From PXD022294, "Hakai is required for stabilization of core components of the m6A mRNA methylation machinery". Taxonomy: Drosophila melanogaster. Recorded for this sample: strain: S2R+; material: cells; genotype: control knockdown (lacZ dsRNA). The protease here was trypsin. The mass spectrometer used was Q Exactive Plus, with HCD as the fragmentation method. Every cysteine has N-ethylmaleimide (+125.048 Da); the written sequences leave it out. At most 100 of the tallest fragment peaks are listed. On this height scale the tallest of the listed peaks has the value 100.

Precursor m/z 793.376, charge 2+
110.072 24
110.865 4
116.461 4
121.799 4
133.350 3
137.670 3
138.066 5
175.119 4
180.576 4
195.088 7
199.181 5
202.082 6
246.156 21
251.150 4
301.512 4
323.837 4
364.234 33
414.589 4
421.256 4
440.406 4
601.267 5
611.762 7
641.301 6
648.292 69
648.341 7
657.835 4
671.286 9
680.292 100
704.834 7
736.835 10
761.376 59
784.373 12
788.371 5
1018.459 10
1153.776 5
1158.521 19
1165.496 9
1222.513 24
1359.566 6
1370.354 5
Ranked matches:
  ILHGM[Oxidation]ETFHEEAR, near certain
Intensity explained: 86%; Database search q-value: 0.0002; Neutral mass: 1584.737 Da
Matched peaks:
175.119,y(1) +R
246.156,y(2) +A
641.301,y(5) +HEE
788.371,y(6) +F
1018.459,y(8) +ET
1165.496,y(9) +M[Oxidation]
1222.513,y(10) +G
611.762,y(10)(2+)
1359.566,y(11) +H
680.292,y(11)(2+)
736.835,y(12)(2+) +L
364.234,b(3) +ILH
421.256,b(4) +G
1158.521,y(10)-CH4SO
648.292,y(11)-CH4SO(2+)
671.286,y(11)-H2O(2+)
704.834,y(12)-CH4SO(2+)
199.181,a(2)
761.376,prec-CH4SO(2+)
784.373,prec-H2O(2+)
195.088,internal-HG
251.150,internal-LH
110.072,immonium H